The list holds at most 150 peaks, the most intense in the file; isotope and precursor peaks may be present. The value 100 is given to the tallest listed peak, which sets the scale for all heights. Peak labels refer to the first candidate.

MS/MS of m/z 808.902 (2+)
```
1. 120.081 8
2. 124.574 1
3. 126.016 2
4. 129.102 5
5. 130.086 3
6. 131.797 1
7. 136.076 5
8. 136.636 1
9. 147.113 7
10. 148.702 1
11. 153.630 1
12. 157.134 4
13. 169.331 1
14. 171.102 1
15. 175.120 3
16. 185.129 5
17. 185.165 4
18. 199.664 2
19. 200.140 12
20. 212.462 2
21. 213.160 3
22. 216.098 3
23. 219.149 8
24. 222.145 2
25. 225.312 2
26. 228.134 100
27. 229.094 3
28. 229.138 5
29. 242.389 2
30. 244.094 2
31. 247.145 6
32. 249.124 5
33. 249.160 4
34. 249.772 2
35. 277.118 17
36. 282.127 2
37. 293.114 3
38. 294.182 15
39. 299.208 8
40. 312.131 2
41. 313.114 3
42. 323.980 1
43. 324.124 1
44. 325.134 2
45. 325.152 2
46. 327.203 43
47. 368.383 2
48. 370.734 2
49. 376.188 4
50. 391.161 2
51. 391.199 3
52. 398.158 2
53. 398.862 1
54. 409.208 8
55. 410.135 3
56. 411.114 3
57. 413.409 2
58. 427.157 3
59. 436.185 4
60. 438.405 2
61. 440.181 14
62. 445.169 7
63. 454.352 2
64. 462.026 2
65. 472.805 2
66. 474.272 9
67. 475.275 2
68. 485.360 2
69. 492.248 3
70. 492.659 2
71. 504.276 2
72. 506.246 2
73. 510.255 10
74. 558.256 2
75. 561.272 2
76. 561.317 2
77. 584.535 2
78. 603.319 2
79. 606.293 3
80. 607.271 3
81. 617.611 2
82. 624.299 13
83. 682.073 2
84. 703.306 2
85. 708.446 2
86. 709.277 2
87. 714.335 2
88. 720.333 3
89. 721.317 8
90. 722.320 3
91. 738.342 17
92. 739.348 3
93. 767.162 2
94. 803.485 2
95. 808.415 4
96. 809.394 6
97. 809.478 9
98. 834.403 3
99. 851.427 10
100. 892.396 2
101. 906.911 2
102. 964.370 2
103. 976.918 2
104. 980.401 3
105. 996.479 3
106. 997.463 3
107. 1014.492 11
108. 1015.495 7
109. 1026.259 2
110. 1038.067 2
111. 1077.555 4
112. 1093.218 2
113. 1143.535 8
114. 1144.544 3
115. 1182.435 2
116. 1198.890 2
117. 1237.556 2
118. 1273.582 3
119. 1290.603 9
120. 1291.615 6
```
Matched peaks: 147.11 = y1 +K, 294.18 = y2 +F, 409.21 = y3 +D, 510.26 = y4 +T, 624.30 = y5 +N, 738.34 = y6 +N, 851.43 = y7 +I, 1014.49 = y8 +Y, 1143.54 = y9 +E, 1290.60 = y10 +F, 228.13 = b2 +[Carbamyl]-AL, 327.20 = b3 +V, 474.27 = b4 +F, 603.32 = b5 +E, 129.10 = y1-18, 130.09 = y1-17, 391.20 = y3-18, 492.25 = y4-18, 606.29 = y5-18, 607.27 = y5-17, 720.33 = y6-18, 721.32 = y6-17, 834.40 = y7-17, 996.48 = y8-18, 997.46 = y8-17, 1273.58 = y10-17, 200.14 = a2, 299.21 = a3, 185.17 = internal LV-28, 213.16 = internal LV, 216.10 = internal NT, 219.15 = internal VF-28, 229.09 = internal NN, 247.15 = internal VF, 249.12 = internal FE-28, 277.12 = internal FE, 293.11 = internal EY, 376.19 = internal VFE, 440.18 = internal FEY, 445.17 = internal NNTD, 120.08 = imm. F, 136.08 = imm. Y, 229.14 = b2 13C, 475.28 = b4 13C, 722.32 = y6-17 13C, 739.35 = y6 13C, 1015.50 = y8 13C, 1144.54 = y9 13C, 1291.62 = y10 13C
Candidates:
1) [Carbamyl]-ALVFEYINNTDFK, probability 99%
Formula: C75H109N17O23
Matched intensity: 74%
Cleavages seen: 11 of 12
From protein: Casein kinase II subunit alpha' (CSNK2A2, P19784)
Protein positions: 111-123
Species: Homo sapiens
Order not shown by the fragments: A1-L2

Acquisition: Species of origin: Homo sapiens. Experimental condition: clinical group: histologically normal; time: adult; material: CD4+ T cells; extract: basic reversed-phase peptide fractionation; method: basic reversed-phase fractionation, LTQ Orbitrap Elite; fraction: 14. Tandem mass spectra were obtained by HCD.